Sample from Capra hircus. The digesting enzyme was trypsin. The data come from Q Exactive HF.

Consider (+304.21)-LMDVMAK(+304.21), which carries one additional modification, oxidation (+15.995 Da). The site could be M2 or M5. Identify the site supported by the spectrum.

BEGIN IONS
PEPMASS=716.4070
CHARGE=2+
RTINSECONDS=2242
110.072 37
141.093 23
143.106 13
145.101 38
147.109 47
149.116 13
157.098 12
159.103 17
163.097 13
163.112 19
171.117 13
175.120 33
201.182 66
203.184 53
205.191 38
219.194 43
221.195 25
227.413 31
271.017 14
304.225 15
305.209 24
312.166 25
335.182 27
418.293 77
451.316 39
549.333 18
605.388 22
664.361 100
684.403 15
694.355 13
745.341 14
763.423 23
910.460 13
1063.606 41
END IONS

b_2 at 549.333, b_3 at 664.361 and b_4 at 763.423: consistent with M5, not with M2. Site: M5. Peptide: (+304.21)-LMDVM(+15.99)AK(+304.21).

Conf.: confident
Fragment annotation:
m/z 305.209: whole tag
m/z 418.293: b_1
m/z 451.316: y_1
m/z 549.333: b_2
m/z 605.388: y_3-CH4SO
m/z 664.361: b_3
m/z 684.403: p-CH4SO^2
m/z 763.423: b_4
m/z 910.460: b_5